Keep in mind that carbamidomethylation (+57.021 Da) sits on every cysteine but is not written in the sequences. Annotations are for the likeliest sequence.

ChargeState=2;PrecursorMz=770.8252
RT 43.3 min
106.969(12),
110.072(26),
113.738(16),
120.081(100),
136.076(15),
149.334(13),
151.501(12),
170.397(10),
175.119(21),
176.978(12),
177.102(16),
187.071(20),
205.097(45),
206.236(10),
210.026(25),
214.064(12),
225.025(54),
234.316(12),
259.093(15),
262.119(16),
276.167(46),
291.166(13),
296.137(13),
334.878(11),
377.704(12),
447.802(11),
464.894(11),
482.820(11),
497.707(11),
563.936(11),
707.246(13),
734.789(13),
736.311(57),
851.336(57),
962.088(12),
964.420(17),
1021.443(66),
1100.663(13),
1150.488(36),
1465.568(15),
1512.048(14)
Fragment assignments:
m/z 175.12: y1 +R
m/z 276.17: y2 +T
m/z 736.31: y6
m/z 851.34: y7 +D
m/z 964.42: y8 +L
m/z 1021.44: y9 +G
m/z 1150.49: y10 +E
m/z 205.10: b2 +FG
m/z 262.12: b3 +G
m/z 177.10: a2
m/z 187.07: internal-GE
m/z 259.09: internal-EE
m/z 120.08: imm. F
Leading candidate: FGGEEGLDSDEETR
Certainty: 0.99
Could also be: none close
Elemental formula: C62H93N17O29
Monoisotopic mass: 1539.6325 Da
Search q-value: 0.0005
Specificity: one end was not made by the enzyme
Residues the ladder does not order: F1-G2, S9-E12

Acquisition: Protein digestion was performed with trypsin. Analysis was carried out on Q Exactive.